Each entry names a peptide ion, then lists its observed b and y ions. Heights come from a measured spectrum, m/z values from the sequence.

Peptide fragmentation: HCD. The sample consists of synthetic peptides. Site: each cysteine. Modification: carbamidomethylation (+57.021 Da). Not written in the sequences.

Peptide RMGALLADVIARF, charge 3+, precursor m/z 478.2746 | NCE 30
529.292: 100% "b5+"
506.309: 91% "y4+"
642.376: 68% "b6+"
828.440: 68% "b8+"
720.404: 59% "y6+"
393.224: 51% "y3+"
605.377: 42% "y5+"
166.086: 34% "y1+"
791.441: 27% "y7+"
927.508: 16% "b9+"
416.207: 15% "b4+"
322.187: 14% "y2+"
713.413: 12% "b7+"
321.691: 10% "b6++"

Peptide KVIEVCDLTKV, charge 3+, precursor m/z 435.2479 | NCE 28
575.340: 100% "y5+"
569.366: 82% "b5+"
470.297: 81% "b4+"
347.229: 44% "y3+"
735.371: 39% "y6+"
246.181: 36% "y2+"
460.313: 35% "y4+"
368.189: 33% "y6++"
118.086: 27% "y1+"
844.423: 24% "b7+"
341.255: 20% "b3+"
417.723: 6% "y7++"
228.171: 5% "b2+"
230.660: 4% "y4++"
235.652: 4% "b4++"
288.174: 4% "y5++"
729.396: 4% "b6+"
285.186: 3% "b5++"
834.439: 3% "y7+"
957.507: 3% "b8+"
1058.555: 3% "b9+"
365.202: 2% "b6++"

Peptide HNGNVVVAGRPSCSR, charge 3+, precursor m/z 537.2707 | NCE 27
736.873: 100% "y14++"
679.852: 68% "y13++"
252.109: 22% "b2+"
502.773: 5% "b10++"
544.785: 5% "y10++"
606.266: 5% "y5+"
651.341: 5% "y12++"
594.319: 4% "y11++"
522.242: 3% "b5+"
495.251: 2% "y9++"
621.310: 2% "b6+"
718.347: 2% "b14++"
396.212: 1% "b8++"
720.379: 1% "b7+"
1004.538: 1% "b10+"

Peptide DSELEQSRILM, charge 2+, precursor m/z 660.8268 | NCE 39
876.461: 100% "y7+"
747.418: 72% "y6+"
332.109: 59% "b3+"
945.427: 53% "b8+"
989.545: 51% "y8+"
619.360: 47% "y5+"
203.066: 38% "b2+"
150.058: 36% "y1+"
263.142: 22% "y2+"
532.328: 16% "y4+"
1058.511: 12% "b9+"
445.193: 11% "b4+"
1118.587: 9% "y9+"
574.235: 4% "b5+"
1171.595: 3% "b10+"
702.294: 1% "b6+"

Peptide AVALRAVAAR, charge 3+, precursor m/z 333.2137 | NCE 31
414.264: 100% "y8++"
463.798: 14% "y9++"
175.119: 10% "y1+"
487.299: 10% "y5+"
378.746: 9% "y7++"
171.113: 6% "b2+"
582.372: 6% "b6+"
317.193: 4% "y3+"
416.262: 4% "y4+"
322.204: 2% "y6++"
341.224: 2% "b7++"
511.335: 2% "b5+"

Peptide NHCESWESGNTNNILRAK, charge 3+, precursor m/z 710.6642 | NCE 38
252.109: 100% "b2+"
487.335: 55% "y4+"
828.505: 47% "y7+"
714.462: 45% "y6+"
628.214: 36% "b5+"
600.419: 31% "y5+"
929.553: 31% "y8+"
147.113: 30% "y1+"
1187.649: 30% "y11+"
541.182: 29% "b4+"
374.251: 28% "y3+"
412.140: 20% "b3+"
814.294: 12% "b6+"
218.150: 11% "y2+"
943.336: 10% "b7+"
1100.617: 9% "y10+"

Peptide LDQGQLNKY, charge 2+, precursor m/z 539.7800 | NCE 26
722.383: 100% "y6+"
965.469: 82% "y8+"
229.118: 72% "b2+"
850.442: 67% "y7+"
425.725: 53% "y7++"
424.219: 51% "y3+"
310.176: 44% "y2+"
537.303: 42% "y4+"
182.081: 39% "y1+"
357.177: 33% "b3+"
542.257: 30% "b5+"
655.341: 20% "b6+"
769.384: 19% "b7+"
665.362: 15% "y5+"
897.479: 12% "b8+"
414.198: 9% "b4+"
483.238: 9% "y8++"
449.243: 7% "b8++"

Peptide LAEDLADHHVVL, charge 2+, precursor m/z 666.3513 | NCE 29
551.270: 100% "b10++"
600.804: 96% "b11++"
501.736: 92% "b9++"
185.128: 84% "b2+"
1002.464: 60% "b9+"
609.809: 52% "y11++"
231.170: 40% "y2+"
429.198: 36% "b4+"
1147.574: 36% "y10+"
452.256: 32% "y8++"
574.291: 32% "y10++"
790.421: 28% "y7+"
1101.532: 24% "b10+"
604.357: 20% "y5+"
1018.532: 20% "y9+"
132.102: 16% "y1+"
314.171: 16% "b3+"
719.383: 16% "y6+"
903.505: 16% "y8+"
865.405: 12% "b8+"
1218.611: 12% "y11+"
467.298: 8% "y4+"
509.769: 8% "y9++"
1200.601: 8% "b11+"

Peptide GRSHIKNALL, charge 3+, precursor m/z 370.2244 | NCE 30
432.744: 100% "b8++"
438.221: 96% "b4+"
132.102: 73% "y1+"
551.305: 62% "b5+"
397.225: 40% "b7++"
219.614: 21% "b4++"
679.400: 19% "b6+"
489.286: 17% "b9++"
340.204: 15% "b6++"
214.130: 6% "b2+"
301.162: 6% "b3+"
245.186: 4% "y2+"
276.156: 4% "b5++"
558.361: 4% "y5+"
864.480: 4% "b8+"

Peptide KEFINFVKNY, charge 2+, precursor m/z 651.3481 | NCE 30
878.477: 100% "b7+"
424.219: 87% "y3+"
296.124: 83% "y2+"
560.811: 77% "b9++"
1006.572: 50% "b8+"
779.409: 40% "b6+"
518.297: 27% "b4+"
784.399: 27% "y6+"
405.213: 25% "b3+"
1044.551: 25% "y8+"
182.081: 23% "y1+"
258.145: 23% "b2+"
523.287: 23% "y4+"
632.340: 19% "b5+"
1173.594: 15% "y9+"
897.483: 13% "y7+"
670.356: 12% "y5+"
390.208: 6% "b6++"
503.790: 4% "b8++"
587.301: 4% "y9++"

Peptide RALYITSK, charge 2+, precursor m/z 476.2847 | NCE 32
504.293: 100% "b4+"
617.377: 93% "b5+"
234.145: 81% "y2+"
718.425: 63% "b6+"
147.113: 58% "y1+"
335.193: 42% "y3+"
805.457: 35% "b7+"
341.230: 14% "b3+"
359.716: 7% "b6++"
448.277: 6% "y4+"
611.340: 4% "y5+"
795.461: 4% "y7+"
252.650: 3% "b4++"
724.424: 3% "y6+"
228.146: 2% "b2+"
309.192: 2% "b5++"

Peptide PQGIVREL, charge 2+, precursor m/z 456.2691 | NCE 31
686.420: 100% "y6+"
814.478: 64% "y7+"
226.119: 22% "b2+"
516.314: 15% "y4+"
417.246: 10% "y3+"
283.140: 7% "b3+"
629.398: 6% "y5+"
132.102: 3% "y1+"
396.224: 2% "b4+"
780.436: 1% "b7+"